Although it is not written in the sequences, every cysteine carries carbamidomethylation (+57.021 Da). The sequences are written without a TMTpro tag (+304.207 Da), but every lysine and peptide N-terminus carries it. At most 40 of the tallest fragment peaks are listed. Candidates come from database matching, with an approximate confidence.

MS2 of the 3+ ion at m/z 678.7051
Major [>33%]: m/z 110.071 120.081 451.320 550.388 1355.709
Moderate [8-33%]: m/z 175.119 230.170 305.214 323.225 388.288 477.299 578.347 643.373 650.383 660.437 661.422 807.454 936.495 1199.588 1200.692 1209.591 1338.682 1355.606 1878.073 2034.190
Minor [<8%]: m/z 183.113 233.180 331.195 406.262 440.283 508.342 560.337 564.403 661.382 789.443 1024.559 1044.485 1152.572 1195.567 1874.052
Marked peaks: imm. F = 120.081; whole tag = 305.214; b1 = 406.262; y1 = 451.320; b2 = 477.299; y2 = 550.388; b3-18 = 560.337; b3 = 578.347; y3-18 = 660.437; b4-18 = 661.382; y3-17 = 661.422; b5-18 = 789.443; b5 = 807.454; b6 = 936.495; b8 = 1152.572; b9 = 1209.591; y9-17 = 1338.682; y9 = 1355.709
Best candidate: TATTQETDGFQVK, secure
Modifications: only the fixed ones
Chemical formula: C76[13C]14H146N18[15N]4O30
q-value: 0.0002
From protein: SWI/SNF related, matrix associated, actin dependent regulator of chromatin, subfamily d, member 1 (Smarcd1, D3ZBS9)
Residues: 336-348
Organism: Rattus norvegicus
Order taken from the database: T7-D8, F10-Q11

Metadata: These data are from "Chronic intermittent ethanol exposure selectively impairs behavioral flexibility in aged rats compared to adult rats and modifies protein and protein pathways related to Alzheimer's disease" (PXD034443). In terms of species, the sample is from Rattus norvegicus. The protease used was trypsin. Spectrometer: Q Exactive HF.